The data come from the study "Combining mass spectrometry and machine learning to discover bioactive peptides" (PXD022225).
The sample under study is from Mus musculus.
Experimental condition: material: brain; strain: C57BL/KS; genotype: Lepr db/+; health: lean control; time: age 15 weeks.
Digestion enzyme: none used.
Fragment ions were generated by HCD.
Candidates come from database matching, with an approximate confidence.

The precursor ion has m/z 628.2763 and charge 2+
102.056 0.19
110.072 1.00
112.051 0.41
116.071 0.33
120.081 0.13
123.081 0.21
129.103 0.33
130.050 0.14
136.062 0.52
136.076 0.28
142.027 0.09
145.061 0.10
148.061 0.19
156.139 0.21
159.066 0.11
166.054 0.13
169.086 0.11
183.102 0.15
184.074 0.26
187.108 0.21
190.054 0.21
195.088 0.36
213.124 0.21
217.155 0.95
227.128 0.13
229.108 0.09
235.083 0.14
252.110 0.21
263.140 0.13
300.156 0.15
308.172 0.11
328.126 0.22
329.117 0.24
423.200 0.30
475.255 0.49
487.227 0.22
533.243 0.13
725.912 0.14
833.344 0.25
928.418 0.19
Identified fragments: 328.126 (y3 +HGD), 833.344 (y8), 195.088 (b2 +HG), 308.172 (b3 +I), 423.200 (b4 +D), 928.418 (b9), 533.243 (b10^2 +H), 110.072 (Imm-H), 136.076 (Imm-Y)
Leading candidate: HGIDPTGSYHGD
Probability: 0.90
PTMs: none
Mass error: +9.2 ppm
Matched intensity: 29%
Backbone bonds with an ion: 5 of 11
Observed mass: 1254.538 Da
Stretches of unproven order: H1-G2, P5-Y9, G11-D12